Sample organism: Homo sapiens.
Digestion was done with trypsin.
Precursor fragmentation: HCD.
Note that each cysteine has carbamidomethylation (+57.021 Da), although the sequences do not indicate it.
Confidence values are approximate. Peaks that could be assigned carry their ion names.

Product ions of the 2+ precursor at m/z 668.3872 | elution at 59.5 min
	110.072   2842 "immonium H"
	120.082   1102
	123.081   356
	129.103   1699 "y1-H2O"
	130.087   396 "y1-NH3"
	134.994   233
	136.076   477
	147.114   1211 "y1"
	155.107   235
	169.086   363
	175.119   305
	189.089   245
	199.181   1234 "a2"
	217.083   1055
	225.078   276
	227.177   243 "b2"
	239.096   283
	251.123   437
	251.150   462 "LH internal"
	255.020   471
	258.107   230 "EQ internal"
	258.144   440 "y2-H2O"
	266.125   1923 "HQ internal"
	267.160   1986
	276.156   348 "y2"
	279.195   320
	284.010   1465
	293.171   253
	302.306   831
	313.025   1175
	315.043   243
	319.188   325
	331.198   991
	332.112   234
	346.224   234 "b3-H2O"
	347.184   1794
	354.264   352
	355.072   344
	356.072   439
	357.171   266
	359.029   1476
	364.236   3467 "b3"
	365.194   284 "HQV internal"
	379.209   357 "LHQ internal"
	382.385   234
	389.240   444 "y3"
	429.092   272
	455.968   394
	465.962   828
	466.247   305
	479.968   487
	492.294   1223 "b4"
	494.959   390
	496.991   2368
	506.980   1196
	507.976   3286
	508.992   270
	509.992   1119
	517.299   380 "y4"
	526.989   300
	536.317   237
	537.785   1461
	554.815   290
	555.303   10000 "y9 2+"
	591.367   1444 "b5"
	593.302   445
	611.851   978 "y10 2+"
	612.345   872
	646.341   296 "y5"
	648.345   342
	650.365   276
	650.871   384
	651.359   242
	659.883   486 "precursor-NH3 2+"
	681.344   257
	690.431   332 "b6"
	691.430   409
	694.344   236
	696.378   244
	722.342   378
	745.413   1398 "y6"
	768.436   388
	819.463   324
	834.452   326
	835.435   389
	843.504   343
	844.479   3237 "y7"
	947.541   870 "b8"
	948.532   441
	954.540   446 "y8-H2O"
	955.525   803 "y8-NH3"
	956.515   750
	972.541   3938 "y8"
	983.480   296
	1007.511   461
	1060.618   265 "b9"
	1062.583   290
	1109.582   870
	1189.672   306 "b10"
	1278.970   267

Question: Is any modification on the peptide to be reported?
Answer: Yes, the peptide is modified: deamidation on Q10.

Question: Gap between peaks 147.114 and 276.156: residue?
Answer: gap=129.042; residue=glutamine (Q) with deamidation; residue mass=129.043

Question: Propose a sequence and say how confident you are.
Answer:
  LLHQVVEQLQ[Deamidated]K (confidence 0.99)

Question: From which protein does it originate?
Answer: DNA polymerase beta (POLB, P06746), residues 210 to 220.

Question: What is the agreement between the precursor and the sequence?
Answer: With a calculated m/z of 668.3852, the error comes to +3.0 ppm.